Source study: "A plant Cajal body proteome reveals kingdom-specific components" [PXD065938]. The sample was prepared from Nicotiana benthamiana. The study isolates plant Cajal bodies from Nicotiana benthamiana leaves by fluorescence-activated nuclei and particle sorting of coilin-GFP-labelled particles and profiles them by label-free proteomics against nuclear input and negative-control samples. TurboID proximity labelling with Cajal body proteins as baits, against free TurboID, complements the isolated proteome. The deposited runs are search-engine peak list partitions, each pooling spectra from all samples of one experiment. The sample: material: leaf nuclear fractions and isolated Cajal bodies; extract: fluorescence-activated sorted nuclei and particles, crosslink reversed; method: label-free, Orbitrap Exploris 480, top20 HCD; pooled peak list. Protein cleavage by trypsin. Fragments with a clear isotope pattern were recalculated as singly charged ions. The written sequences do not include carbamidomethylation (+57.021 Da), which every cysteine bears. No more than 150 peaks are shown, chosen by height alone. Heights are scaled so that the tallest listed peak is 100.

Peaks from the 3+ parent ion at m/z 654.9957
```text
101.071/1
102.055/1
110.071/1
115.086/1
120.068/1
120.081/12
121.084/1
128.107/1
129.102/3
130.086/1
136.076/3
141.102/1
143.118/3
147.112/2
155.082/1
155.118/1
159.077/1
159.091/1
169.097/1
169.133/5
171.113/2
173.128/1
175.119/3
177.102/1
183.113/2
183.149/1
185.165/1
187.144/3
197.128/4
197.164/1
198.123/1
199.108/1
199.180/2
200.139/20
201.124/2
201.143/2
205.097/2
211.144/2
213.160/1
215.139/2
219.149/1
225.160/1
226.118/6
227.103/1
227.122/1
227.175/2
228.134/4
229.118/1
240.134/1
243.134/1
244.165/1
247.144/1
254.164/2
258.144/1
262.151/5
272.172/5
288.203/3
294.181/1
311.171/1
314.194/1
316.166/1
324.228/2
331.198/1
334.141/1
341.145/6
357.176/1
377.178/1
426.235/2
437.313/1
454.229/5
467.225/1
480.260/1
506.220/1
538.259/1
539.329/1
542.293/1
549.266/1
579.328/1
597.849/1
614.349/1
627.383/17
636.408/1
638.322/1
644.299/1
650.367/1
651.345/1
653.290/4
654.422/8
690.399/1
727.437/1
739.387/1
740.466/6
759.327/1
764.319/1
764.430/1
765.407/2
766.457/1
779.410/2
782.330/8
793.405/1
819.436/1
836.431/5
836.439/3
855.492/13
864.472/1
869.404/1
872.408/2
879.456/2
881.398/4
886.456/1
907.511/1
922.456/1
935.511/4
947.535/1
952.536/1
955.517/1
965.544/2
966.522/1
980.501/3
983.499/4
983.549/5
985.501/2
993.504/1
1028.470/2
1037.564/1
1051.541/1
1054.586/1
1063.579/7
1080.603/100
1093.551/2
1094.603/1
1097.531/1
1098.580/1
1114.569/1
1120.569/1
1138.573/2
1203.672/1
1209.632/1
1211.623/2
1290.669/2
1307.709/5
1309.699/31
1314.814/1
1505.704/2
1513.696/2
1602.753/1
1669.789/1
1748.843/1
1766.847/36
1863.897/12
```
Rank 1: VPPRPPGYAFVEFEDSR
Assignment confidence: 0.99
Alternative assignments: none found
Molecular formula: C91H131N23O26
Theoretical neutral mass: 1961.9636 Da
Bonds covered: 13 of 16
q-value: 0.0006
Measured neutral mass: 1961.965 Da
Peak annotations: 102.055 imm. E; 120.081 imm. F; 121.084 imm. F+i; 136.076 imm. Y; 169.133 a2; 175.119 y1; 197.128 b2; 262.151 y2; 294.181 b3; 377.178 y3; 506.220 y4; 653.290 y5; 764.319 y6-H2O; 782.330 y6; 864.472 b8; 881.398 y7; 907.511 a9; 935.511 b9; 1028.470 y8; 1513.696 y13; 1669.789 y14; 1748.843 y15-H2O; 1766.847 y15; 1863.897 y16